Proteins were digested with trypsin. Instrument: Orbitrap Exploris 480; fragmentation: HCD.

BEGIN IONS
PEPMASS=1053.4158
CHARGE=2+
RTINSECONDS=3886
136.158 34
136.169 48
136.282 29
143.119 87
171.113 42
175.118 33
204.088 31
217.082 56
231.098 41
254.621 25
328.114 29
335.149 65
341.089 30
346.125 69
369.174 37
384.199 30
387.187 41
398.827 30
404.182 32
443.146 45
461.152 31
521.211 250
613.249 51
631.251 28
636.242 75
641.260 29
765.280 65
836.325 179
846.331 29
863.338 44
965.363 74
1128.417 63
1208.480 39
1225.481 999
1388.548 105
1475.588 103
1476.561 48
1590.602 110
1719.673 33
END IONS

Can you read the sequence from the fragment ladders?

With a charge of 2+, the precursor at m/z 1053.4158 amounts to 2104.817 Da as a neutral molecule.

y series from the C-terminal end, starting value H2O + H+ (19.018):
y1 175.118: +156.100 = R
y2 335.149: +160.031 = C(+57.02)
y ion 521.211: +186.062 = a gap (could be W, or A + D, or E + G, in either order)
y ion 636.242: +115.031 = D
y ion 765.280: +129.038 = a mass that would fit E
y ion 836.325: +71.045 = A
y ion 965.363: +129.038 = E
y ion 1128.417: +163.054 = Y
y ion 1225.481: +97.064 = P
y ion 1388.548: +163.067 = Y
y ion 1475.588: +87.040 = S
y ion 1590.602: +115.014 = D
End of the y ladder to MH+: 515.22 = an open gap

Here is the b series, read from the N-terminus and starting from a proton (1.007):
b2 171.113: +170.106 = a gap (could be A + V, or G + L/I, in either order)
b4 387.187: +216.074 = a gap (could be D + T, or E + S, in either order)
b6 631.251: +244.064 = a gap (could be D + E, in either order)

Joining the ladders at b 387.187 and y 1590.602: 129.04 = E

Together the steps give {170.106}{216.074}EDSYPYEA{129.038}D{186.062}C(cam)R, with each open stretch written as its mass.

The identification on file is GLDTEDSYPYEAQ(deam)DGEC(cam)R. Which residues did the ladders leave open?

170.106 = GL (calculated 170.106)
216.074 = DT (calculated 216.075)
129.038 = Q(deam) (calculated 129.043)
186.062 = GE (calculated 186.064)
The peptide's calculated mass is 2104.817 Da.

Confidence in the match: near certain, 99%
Labelled peaks:
143.119: a2
171.113: b2
175.118: y1
217.082: DT internal
231.098: TE internal
328.114: DTE-H2O internal
335.149: y2
346.125: DTE internal
369.174: b4-H2O
387.187: b4
461.152: DTED internal
521.211: y4
613.249: y10++
631.251: b6
636.242: y5
765.280: y6
836.325: y7
863.338: b8-H2O
965.363: y8
1128.417: y9
1225.481: y10
1388.548: y11
1475.588: y12
1590.602: y13
1719.673: y14